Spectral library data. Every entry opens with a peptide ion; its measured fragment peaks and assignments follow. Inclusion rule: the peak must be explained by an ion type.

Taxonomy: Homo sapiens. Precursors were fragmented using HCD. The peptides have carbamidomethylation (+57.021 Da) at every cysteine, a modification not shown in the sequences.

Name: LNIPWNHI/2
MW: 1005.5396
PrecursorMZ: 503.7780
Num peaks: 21
200.139 13 a2
211.107 18 b2-NH3
224.115 1 internal NH-CO
228.134 100 b2
251.150 1 y2-H2O
252.109 7 internal NH
269.160 19 y2
284.140 5 internal PW
333.672 10 y5++
341.217 4 b3
366.176 4 y3-NH3
383.204 15 y3
398.182 13 internal PWN
438.187 4 internal WNH
535.241 15 internal PWNH
552.252 5 y4-NH3
569.283 11 y4
649.309 11 y5-NH3
666.335 82 y5
779.416 12 y6
893.469 1 y7
Estimated probability: 0.99

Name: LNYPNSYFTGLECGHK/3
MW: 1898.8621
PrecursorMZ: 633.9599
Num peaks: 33
200.139 32 a2
211.107 24 b2-NH3
212.103 23 internal PN
228.134 100 b2
281.123 9 internal PNS-H2O
284.172 14 y2
299.135 28 internal PNS
341.191 8 y3
374.171 5 b3-NH3
391.197 5 b3
451.212 8 y8++
462.199 10 internal YPNS
501.225 24 y4
630.264 22 y5
649.796 4 y11++
689.325 5 b6
706.818 4 y12++
743.346 15 y6
746.343 16 y13-H2O++
746.842 19 y13-H2O++ isotope
755.342 71 y13++
800.370 57 y7
827.870 4 y14-H2O++
836.883 37 y14++
883.404 5 y8-H2O
901.419 65 y8
1030.469 4 y9-H2O
1048.485 53 y9
1211.550 18 y10
1281.568 4 y11-NH3
1298.586 18 y11
1412.623 17 y12
1509.678 5 y13
Estimated probability: 0.99